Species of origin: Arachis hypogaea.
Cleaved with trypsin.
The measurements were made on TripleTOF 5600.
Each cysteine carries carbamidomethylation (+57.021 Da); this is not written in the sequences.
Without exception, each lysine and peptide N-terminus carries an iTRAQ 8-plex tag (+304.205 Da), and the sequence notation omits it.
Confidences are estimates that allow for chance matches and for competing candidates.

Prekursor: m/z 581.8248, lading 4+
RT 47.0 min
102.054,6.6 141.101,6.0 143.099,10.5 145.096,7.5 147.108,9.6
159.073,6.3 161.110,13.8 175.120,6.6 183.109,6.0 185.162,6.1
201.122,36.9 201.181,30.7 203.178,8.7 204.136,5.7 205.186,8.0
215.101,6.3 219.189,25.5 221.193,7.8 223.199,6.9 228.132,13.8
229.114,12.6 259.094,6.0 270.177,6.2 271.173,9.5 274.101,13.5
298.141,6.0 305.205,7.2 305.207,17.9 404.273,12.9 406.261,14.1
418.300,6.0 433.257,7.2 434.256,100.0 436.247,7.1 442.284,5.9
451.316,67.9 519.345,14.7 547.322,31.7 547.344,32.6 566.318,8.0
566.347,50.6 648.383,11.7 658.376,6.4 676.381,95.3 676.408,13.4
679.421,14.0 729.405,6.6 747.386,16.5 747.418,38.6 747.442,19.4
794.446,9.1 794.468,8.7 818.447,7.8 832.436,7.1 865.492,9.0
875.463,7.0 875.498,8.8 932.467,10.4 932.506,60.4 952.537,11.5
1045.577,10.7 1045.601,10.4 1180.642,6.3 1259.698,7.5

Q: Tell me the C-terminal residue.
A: Lysine, symbol K.

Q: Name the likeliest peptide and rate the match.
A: ELEAAGGLVDLSADLDK - 99%

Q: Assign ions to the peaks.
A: 102.054 = imm E | 201.122 = int(LS) | 215.101 = int(VD) | 228.132 = int(GGL) | 274.101 = int(SAD) | 406.261 = a1+ | 433.257 = y5++ | 434.256 = b1+ | 451.316 = y1+ | 519.345 = a2+ | 547.344 = b2+ | 566.347 = y2+ | 648.383 = a3+ | 658.376 = b3-H2O+ | 676.381 = b3+ | 679.421 = y3+ | 729.405 = b4-H2O+ | 747.418 = b4+ | 794.446 = y4+ | 818.447 = b5+ | 865.492 = y5+ | 875.463 = b6+ | 932.506 = b7+ | 952.537 = y6+ | 1045.577 = b8+ | 1180.642 = y8+ | 1259.698 = b10+

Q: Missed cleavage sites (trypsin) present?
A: No, none.

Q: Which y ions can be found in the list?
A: y1, y2, y3, y4, y5, y6 and y8.